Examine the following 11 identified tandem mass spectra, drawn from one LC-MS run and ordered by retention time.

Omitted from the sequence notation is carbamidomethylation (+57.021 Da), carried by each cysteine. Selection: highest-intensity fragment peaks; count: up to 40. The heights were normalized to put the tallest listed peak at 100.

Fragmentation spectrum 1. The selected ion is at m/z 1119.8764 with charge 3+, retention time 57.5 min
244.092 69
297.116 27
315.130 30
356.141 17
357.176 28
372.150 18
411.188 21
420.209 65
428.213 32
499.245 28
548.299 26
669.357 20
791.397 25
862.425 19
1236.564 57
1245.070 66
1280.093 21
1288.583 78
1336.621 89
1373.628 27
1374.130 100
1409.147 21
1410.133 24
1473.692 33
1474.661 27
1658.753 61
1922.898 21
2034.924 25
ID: LAINEAGISPEEVNYVNAHGTSTQANEKGESK 90%
Assignments: {"244.092": "internal NE", "356.141": "internal PEE", "357.176": "internal INE", "372.150": "internal NEAG", "420.209": "y4", "428.213": "internal AINE", "548.299": "y5", "669.357": "b7", "791.397": "y7", "862.425": "y8", "1236.564": "y23-NH3^2", "1245.070": "y23^2", "1280.093": "y24-NH3^2", "1288.583": "y24^2", "1336.621": "y13", "1373.628": "y26^2", "1409.147": "y27^2", "1473.692": "y14", "1658.753": "y16", "2034.924": "y19"}

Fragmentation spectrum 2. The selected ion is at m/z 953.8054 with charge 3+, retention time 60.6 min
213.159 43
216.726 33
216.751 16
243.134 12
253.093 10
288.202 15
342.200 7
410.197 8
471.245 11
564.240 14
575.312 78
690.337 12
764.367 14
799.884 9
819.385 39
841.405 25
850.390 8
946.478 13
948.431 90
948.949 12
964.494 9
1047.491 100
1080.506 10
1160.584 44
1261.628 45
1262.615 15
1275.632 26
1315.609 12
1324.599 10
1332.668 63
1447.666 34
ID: VLEETKTYPVDHDATIVEEDGTEIR 99%
Assignments: {"213.159": "b2", "243.134": "internal LE", "253.093": "internal DH", "288.202": "y2", "342.200": "b3", "410.197": "y7^2", "471.245": "b4", "564.240": "internal PVDHD", "575.312": "y5", "690.337": "y6", "764.367": "b13^2", "799.884": "b14^2", "819.385": "y7", "841.405": "b15-H2O^2", "850.390": "y15^2", "946.478": "b8-H2O", "948.431": "y8", "964.494": "b8", "1047.491": "y9", "1080.506": "y19^2", "1160.584": "y10", "1261.628": "y11", "1275.632": "b11", "1315.609": "y23-NH3^2", "1332.668": "y12", "1447.666": "y13"}

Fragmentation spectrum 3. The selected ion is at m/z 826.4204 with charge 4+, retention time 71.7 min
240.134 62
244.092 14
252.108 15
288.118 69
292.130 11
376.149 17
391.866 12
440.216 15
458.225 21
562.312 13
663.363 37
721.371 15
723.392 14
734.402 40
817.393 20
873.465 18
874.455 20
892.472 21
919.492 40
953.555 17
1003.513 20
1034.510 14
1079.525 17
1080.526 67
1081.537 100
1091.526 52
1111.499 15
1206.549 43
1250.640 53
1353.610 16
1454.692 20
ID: EKGALELVIKPYDTYQTFDGDGQATSAEKK 90%
Assignments: {"240.134": "b2-H2O", "288.118": "internal SAE", "292.130": "internal YQ", "376.149": "internal PYD", "562.312": "y5", "663.363": "y6", "723.392": "b7-H2O", "734.402": "y7", "919.492": "y9", "953.555": "b9", "1034.510": "y10", "1091.526": "y11", "1111.499": "y20^2", "1206.549": "y12", "1353.610": "y13", "1454.692": "y14"}

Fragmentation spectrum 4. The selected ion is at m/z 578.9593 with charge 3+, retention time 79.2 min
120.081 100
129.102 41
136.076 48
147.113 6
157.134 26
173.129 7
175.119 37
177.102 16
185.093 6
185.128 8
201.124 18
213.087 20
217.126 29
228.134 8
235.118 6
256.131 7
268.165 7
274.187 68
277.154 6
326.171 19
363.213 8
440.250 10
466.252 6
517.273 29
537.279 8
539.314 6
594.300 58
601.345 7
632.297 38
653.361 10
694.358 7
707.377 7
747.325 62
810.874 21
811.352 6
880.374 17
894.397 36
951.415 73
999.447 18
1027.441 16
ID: LATATVNLGFDDQDVR 99%
Assignments: {"120.081": "imm(F)", "157.134": "a2", "173.129": "internal TV-CO", "175.119": "y1", "185.128": "b2", "201.124": "internal TV", "228.134": "internal NL", "268.165": "b3-H2O", "274.187": "y2", "440.250": "b5-H2O", "517.273": "y4", "539.314": "b6-H2O", "632.297": "y5", "653.361": "b7-H2O", "747.325": "y6", "894.397": "y7", "951.415": "y8"}

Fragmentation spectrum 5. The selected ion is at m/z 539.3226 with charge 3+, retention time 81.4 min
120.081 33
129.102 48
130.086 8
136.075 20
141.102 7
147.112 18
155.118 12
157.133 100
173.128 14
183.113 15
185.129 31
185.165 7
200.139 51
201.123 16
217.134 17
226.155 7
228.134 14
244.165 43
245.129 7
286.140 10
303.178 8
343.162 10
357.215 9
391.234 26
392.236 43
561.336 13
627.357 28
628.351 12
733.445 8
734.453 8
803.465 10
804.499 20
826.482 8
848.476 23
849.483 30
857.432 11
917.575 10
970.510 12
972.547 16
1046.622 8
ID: LSLLYSLAKPLNQR 90%
Assignments: {"136.075": "imm(Y)", "173.128": "a2", "183.113": "b2-H2O", "201.123": "b2", "303.178": "y2", "627.357": "y5", "826.482": "y7"}

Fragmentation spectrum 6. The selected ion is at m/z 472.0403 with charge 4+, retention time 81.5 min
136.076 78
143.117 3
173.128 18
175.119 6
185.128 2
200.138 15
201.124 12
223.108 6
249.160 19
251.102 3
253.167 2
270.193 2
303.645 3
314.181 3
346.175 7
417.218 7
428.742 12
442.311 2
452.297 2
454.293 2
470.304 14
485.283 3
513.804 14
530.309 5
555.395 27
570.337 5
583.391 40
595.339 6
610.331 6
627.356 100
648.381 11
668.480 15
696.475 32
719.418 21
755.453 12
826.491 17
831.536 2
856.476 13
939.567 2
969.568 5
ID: LRLSLLYSLAKPLNQR 99%
Assignments: {"136.076": "imm(Y)", "173.128": "internal LS-CO", "175.119": "y1", "185.128": "internal LA", "200.138": "internal AK", "201.124": "internal LS", "223.108": "internal YS-CO", "251.102": "internal YS", "253.167": "b2-NH3", "270.193": "b2", "314.181": "y5^2", "417.218": "y3", "442.311": "a4", "452.297": "b4-H2O", "470.304": "b4", "513.804": "y9^2", "530.309": "y4", "555.395": "a5", "583.391": "b5", "595.339": "y10^2", "610.331": "y5-NH3", "627.356": "y5", "668.480": "a6", "696.475": "b6", "755.453": "y6", "826.491": "y7", "939.567": "y8"}
Probable co-eluting peptide: YIAVLHAFNLVR, 3+, precursor 472.61. Ions: y5 648.381, y6 719.418, y7 856.476, y8 969.568

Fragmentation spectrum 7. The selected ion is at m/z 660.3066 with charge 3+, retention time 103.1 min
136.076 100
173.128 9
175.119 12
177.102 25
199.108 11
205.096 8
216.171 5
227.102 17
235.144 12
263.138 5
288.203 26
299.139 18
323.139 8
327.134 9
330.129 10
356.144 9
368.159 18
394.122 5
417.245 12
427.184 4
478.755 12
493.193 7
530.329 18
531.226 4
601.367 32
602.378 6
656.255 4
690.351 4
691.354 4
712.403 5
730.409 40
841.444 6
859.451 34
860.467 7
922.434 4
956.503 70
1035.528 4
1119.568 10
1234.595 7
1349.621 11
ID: GFYYVDDYPEEALELR 99%
Assignments: {"136.076": "imm(Y)", "175.119": "y1", "177.102": "a2", "199.108": "internal PE-CO", "205.096": "b2", "227.102": "internal PE", "235.144": "internal YV-CO", "263.138": "internal YV", "288.203": "y2", "299.139": "internal YY-CO", "327.134": "internal YY", "330.129": "internal VDD", "356.144": "internal PEE", "368.159": "b3", "394.122": "internal DDY", "417.245": "y3", "427.184": "internal PEEA", "478.755": "y8^2", "493.193": "internal YVDD", "530.329": "y4", "531.226": "b4", "601.367": "y5", "712.403": "y6-H2O", "730.409": "y6", "841.444": "y7-H2O", "859.451": "y7", "956.503": "y8", "1119.568": "y9", "1234.595": "y10", "1349.621": "y11"}

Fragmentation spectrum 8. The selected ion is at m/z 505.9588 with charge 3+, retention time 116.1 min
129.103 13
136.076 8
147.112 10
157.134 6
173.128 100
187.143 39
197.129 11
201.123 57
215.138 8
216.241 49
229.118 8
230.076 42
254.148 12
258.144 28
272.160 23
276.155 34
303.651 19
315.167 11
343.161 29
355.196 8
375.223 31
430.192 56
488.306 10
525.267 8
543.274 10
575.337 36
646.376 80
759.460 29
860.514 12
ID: TVNDILTLASLVEK 99%
Assignments: {"129.103": "y1-H2O", "147.112": "y1", "173.128": "a2", "187.143": "internal LT-CO", "197.129": "internal LT-H2O", "201.123": "b2", "215.138": "internal LT", "229.118": "internal DI", "230.076": "internal ND", "254.148": "internal LAS-H2O", "258.144": "y2-H2O", "272.160": "internal LAS", "276.155": "y2", "315.167": "b3", "343.161": "internal NDI", "375.223": "y3", "430.192": "b4", "488.306": "y4", "525.267": "b5-H2O", "543.274": "b5", "575.337": "y5", "646.376": "y6", "759.460": "y7", "860.514": "y8"}

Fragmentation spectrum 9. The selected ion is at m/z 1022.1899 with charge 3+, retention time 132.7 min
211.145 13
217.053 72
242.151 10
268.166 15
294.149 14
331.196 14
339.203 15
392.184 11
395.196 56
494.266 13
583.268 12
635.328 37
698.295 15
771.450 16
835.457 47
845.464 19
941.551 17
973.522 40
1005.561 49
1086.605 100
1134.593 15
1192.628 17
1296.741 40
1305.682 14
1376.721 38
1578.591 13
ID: LQANAHPIQLPIGAEDDFEGIIDLVTM(ox)K 90%
Assignments: {"211.145": "internal PI", "242.151": "b2", "268.166": "internal PIG", "294.149": "y2", "331.196": "y3-CH4SO", "339.203": "internal PIQ", "395.196": "y3", "494.266": "y4", "635.328": "b6", "835.457": "y7", "845.464": "b8", "973.522": "b9", "1005.561": "y9", "1086.605": "b10", "1296.741": "b12"}

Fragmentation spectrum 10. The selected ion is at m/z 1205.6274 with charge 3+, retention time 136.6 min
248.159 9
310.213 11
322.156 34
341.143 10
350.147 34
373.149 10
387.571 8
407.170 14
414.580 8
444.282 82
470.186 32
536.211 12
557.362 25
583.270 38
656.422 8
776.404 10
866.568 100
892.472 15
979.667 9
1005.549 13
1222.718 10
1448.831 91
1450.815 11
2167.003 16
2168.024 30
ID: YWGEPIPIIHWEDGTSTALPENELPLVLPVTK 90%
Assignments: {"248.159": "y2", "310.213": "internal PLV", "322.156": "a2", "341.143": "internal PEN", "350.147": "b2", "373.149": "internal WGE", "407.170": "b3", "444.282": "y4", "470.186": "internal PENE", "536.211": "b4", "557.362": "y5", "583.270": "internal PENEL", "656.422": "y6", "776.404": "internal PIIHWE", "866.568": "y8", "1222.718": "y11", "1448.831": "y13"}

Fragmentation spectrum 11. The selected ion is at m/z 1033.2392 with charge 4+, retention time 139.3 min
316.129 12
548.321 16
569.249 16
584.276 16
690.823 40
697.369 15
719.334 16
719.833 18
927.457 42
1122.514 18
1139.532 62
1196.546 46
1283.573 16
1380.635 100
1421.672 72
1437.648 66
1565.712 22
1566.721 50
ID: WIECGVEPSHLIPIEDNFWEIGAGPSGPDTEIFFDR 90%
Assignments: {"316.129": "internal WE", "569.249": "internal PIEDN", "584.276": "y4", "690.823": "y12^2", "697.369": "y5", "719.334": "y13^2", "719.833": "y13^2+i", "927.457": "y7", "1122.514": "y9-NH3", "1139.532": "y9", "1196.546": "y10", "1283.573": "y11", "1380.635": "y12", "1421.672": "b12", "1437.648": "y13", "1565.712": "y15"}

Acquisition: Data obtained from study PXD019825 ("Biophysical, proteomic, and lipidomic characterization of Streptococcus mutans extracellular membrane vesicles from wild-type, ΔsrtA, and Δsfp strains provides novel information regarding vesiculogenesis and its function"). The sample was obtained from Streptococcus mutans serotype C. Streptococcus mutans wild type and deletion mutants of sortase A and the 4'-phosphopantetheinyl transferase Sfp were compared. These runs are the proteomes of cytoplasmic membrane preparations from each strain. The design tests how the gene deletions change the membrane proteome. The sample: material: cytoplasmic membrane; medium: Terleckyj defined medium; genotype: srtA deletion. Proteins were digested with trypsin. The mass spectrometer used for acquisition was Q Exactive HF.